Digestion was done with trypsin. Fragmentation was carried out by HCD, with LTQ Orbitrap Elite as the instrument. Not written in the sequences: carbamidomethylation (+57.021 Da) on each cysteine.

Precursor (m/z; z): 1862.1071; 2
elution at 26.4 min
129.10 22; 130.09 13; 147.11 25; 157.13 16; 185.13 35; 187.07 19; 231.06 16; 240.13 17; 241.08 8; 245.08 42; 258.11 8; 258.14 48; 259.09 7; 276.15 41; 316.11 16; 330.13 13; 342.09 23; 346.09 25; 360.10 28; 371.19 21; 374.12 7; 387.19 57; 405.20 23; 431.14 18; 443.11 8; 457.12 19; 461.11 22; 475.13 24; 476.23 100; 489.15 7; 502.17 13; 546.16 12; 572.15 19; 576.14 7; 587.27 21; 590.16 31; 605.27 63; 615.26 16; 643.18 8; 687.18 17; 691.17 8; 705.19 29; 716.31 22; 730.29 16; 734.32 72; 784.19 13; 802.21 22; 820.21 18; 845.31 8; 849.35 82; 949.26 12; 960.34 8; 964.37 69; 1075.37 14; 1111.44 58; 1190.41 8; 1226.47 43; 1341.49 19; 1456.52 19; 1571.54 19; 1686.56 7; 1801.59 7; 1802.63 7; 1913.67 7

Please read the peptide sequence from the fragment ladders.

Since the precursor at m/z 1862.1071 has charge 2+, its neutral mass is 3722.200 Da.

y series, read from the C-terminus, starting from water plus a proton (19.018):
y1 147.11: +128.09 = K
y2 276.15: +129.04 = E
y3 405.20: +129.05 = E
y4 476.23: +71.03 = A
y5 605.27: +129.04 = E
y6 734.32: +129.05 = E
y7 849.35: +115.03 = D
y8 964.37: +115.02 = D
y9 1111.44: +147.07 = F
y10 1226.47: +115.03 = D
y11 1341.49: +115.02 = D
y12 1456.52: +115.03 = D
y13 1571.54: +115.02 = D
y14 1686.56: +115.02 = D
y15 1801.59: +115.03 = D
Between the last y ion and the whole peptide (MH+): 1921.62 = a gap, left open

b ladder, read from the N-terminal end, beginning with a proton (1.007):
b2 185.13: +184.12 = a gap that could be A + L/I
b? 371.19: +186.06 = a gap that could be W, or A + D, or E + G
b? 615.26: +244.07 = a gap that could be D + E, or M(+15.99) + P
b? 730.29: +115.03 = D
b? 845.31: +115.02 = D
b? 960.34: +115.03 = D
b? 1075.37: +115.03 = D
b? 1190.41: +115.04 = D

Joining the ladders at b 1190.41 and y 1801.59: 732.21 = a gap, left open

Combined: {184.12}{186.06}{244.07}DDDDD{732.21}DDDDDDFDDEEAEEK. These steps give only the mass of each gap.

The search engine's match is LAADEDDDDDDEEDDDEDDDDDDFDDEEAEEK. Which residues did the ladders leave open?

Gap 184.12 -> LA (184.121)
Gap 186.06 -> AD (186.064)
Gap 244.07 -> ED (244.070)
Gap 732.21 -> EEDDDE (732.209)
Its calculated mass is 3722.195 Da, and the precursor gives 3722.200.

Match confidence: 0.99
Matched peaks:
mz,ion
147.11,y1
276.15,y2
405.20,y3
476.23,y4
605.27,y5
734.32,y6
849.35,y7
964.37,y8
1111.44,y9
1226.47,y10
1341.49,y11
1456.52,y12
1571.54,y13
1686.56,y14
1801.59,y15
185.13,b2
371.19,b4
615.26,b6
730.29,b7
845.31,b8
960.34,b9
1075.37,b10
1190.41,b11
129.10,y1-H2O
130.09,y1-NH3
258.14,y2-H2O
387.19,y3-H2O
587.27,y5-H2O
716.31,y6-H2O
157.13,a2
187.07,internal AD
231.06,internal DD
241.08,internal EE-H2O
245.08,internal DE
258.11,internal AAD
259.09,internal EE
316.11,internal ADE
330.13,internal EEA
342.09,internal DED-H2O
346.09,internal DDD
360.10,internal DED
374.12,internal DEE
431.14,internal ADED
461.11,internal DDDD
475.13,internal DEDD
489.15,internal DDEE